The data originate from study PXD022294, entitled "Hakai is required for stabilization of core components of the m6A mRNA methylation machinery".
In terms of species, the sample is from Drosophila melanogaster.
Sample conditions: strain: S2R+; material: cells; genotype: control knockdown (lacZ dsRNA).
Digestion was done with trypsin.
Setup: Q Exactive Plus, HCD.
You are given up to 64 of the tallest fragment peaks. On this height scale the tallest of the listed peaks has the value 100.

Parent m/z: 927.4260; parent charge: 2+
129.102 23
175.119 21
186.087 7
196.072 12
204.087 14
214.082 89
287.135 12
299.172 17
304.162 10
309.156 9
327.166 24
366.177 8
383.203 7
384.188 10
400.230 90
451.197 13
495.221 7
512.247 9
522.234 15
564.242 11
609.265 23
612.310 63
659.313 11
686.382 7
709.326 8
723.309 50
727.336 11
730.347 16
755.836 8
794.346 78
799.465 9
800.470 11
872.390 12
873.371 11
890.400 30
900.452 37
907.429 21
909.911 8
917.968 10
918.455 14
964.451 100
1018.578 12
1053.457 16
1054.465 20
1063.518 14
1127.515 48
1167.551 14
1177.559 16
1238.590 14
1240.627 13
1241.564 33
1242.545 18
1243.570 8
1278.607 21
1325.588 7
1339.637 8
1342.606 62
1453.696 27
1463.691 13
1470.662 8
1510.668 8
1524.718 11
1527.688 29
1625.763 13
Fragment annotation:
175.119 → y1 +R
304.162 → y2 +E
451.197 → y3 +M(+15.99)
522.234 → y4 +A
609.265 → y5 +S
723.309 → y6 +N
794.346 → y7 +A
907.429 → y8 +L
964.451 → y9 +G
1127.515 → y10 +Y
1241.564 → y11 +N
1342.606 → y12 +T
1470.662 → y13 +Q
1527.688 → y14 +G
214.082 → b2 +(+42.01)-GN
327.166 → b3 +I
384.188 → b4 +G
512.247 → b5 +Q
727.336 → b7 +TN
890.400 → b8 +Y
287.135 → y2-NH3
659.313 → y6-CH4SO
730.347 → y7-CH4SO
900.452 → y9-CH4SO
1063.518 → y10-CH4SO
1177.559 → y11-CH4SO
1278.607 → y12-CH4SO
1325.588 → y12-NH3
1463.691 → y14-CH4SO
1510.668 → y14-NH3
755.836 → y14-NH3(2+)
196.072 → b2-H2O
309.156 → b3-H2O
366.177 → b4-H2O
495.221 → b5-NH3
709.326 → b7-H2O
872.390 → b8-H2O
873.371 → b8-NH3
186.087 → a2
299.172 → a3
Ranking:
1. (+42.01)-GNIGQTNYGLANSAM(+15.99)ER (prob. 30%)